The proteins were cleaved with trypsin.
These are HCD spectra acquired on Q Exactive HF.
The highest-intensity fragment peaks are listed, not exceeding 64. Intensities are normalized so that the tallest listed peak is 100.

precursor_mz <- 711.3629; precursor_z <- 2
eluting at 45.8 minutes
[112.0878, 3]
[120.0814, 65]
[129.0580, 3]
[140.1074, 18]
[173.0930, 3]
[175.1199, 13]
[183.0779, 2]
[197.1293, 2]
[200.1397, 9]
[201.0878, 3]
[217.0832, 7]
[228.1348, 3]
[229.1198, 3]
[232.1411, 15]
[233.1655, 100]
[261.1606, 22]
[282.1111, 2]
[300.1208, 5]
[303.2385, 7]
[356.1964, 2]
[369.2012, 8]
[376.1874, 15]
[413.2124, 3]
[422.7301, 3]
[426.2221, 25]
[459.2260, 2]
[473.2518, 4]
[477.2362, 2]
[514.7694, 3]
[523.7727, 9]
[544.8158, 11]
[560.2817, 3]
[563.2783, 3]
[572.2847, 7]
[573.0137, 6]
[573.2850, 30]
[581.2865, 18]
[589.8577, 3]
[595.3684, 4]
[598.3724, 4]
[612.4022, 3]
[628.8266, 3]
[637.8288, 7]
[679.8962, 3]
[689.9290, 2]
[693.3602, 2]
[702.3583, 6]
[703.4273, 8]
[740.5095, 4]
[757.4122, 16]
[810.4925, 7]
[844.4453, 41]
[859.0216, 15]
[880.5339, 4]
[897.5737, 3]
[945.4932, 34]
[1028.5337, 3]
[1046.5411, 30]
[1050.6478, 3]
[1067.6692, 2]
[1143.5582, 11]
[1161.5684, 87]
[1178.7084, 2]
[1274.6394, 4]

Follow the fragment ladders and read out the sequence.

A precursor at m/z 711.3629 with charge 2+ means a neutral mass of 1420.711 Da.

y ions: C-terminus first, starting mass water plus a proton (19.018):
y1 175.1199: +156.1021 = R
y2 232.1411: +57.0212 = G
y3 369.2012: +137.0601 = H
y4 426.2221: +57.0209 = G
y5 573.2850: +147.0629 = F
y 757.4122: +184.1272 = possibly A + L/I (order not shown)
y 844.4453: +87.0331 = S
y 945.4932: +101.0479 = T
y 1046.5411: +101.0479 = T
y 1161.5684: +115.0273 = D
From: last y ion; to: whole peptide (MH+); difference: 260.15 = possibly F + L/I (order not shown)

b series (read from the N-terminus; start 1.007, a proton):
b2 261.1606: +260.1533 = possibly F + L/I (order not shown)
b3 376.1874: +115.0268 = D
b4 477.2362: +101.0488 = T

Sequence with mass gaps: [260.1533]DTTS[184.1272]FGHGR.

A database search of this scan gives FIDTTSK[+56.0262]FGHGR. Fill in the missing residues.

FI weighs 260.152, for the gap of 260.1533.
K[+56.0262] weighs 184.121, for the gap of 184.1272.
Total: 1420.710 Da calculated, 1420.711 Da from the precursor.

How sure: 90%
Ion assignments:
* 112.0878 = imm R-17
* 120.0814 = imm F
* 175.1199 = y1
* 217.0832 = internal DT
* 229.1198 = internal ID
* 232.1411 = y2
* 233.1655 = a2
* 261.1606 = b2
* 369.2012 = y3
* 376.1874 = b3
* 422.7301 = y7^2
* 426.2221 = y4
* 459.2260 = b4-18
* 473.2518 = y8^2
* 477.2362 = b4
* 514.7694 = y9-18^2
* 523.7727 = y9^2
* 572.2847 = y10-18^2
* 573.2850 = y5
* 581.2865 = y10^2
* 628.8266 = y11-18^2
* 637.8288 = y11^2
* 702.3583 = prec-18^2
* 757.4122 = y6
* 844.4453 = y7
* 945.4932 = y8
* 1028.5337 = y9-18
* 1046.5411 = y9
* 1143.5582 = y10-18
* 1161.5684 = y10